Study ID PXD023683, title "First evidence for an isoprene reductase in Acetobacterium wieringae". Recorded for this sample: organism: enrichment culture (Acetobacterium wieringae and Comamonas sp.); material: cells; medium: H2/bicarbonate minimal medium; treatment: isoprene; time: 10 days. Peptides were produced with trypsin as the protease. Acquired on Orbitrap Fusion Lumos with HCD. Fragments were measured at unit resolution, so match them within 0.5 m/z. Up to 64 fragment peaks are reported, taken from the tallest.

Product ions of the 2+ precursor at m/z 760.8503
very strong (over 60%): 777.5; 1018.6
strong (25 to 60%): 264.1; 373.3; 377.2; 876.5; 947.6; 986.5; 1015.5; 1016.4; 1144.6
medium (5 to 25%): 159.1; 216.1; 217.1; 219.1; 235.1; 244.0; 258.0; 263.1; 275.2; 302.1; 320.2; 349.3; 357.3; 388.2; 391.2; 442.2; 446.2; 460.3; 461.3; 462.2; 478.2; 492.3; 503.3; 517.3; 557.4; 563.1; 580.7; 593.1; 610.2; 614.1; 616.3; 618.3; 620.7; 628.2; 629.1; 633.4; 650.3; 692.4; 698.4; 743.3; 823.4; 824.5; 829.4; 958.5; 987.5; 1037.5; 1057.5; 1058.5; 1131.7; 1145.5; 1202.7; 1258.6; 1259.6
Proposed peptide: [Carbamyl]-GYLSAYMVTDTEK
Posterior probability: 85%
Modified residues: carbamylation on the N-terminus | Bonds covered: 7 of 12 | Order taken from the database: G1-Y2, V8-T9, D10-K13
Fragment annotation:
- y4+, 492.3
- y6+, 692.4
- y7+, 823.4
- y8+, 986.5
- y9+, 1057.5
- y10+, 1144.6
- b2+, 264.1
- b6+, 698.4
- b7+, 829.4
- b4-H2O+, 446.2
- b5-H2O+, 517.3
- a3+, 349.3
- y3+ or b3+, 377.2
- y7+ isotope, 824.5
- y8+ isotope, 987.5
- y9+ isotope, 1058.5
- y10+ isotope, 1145.5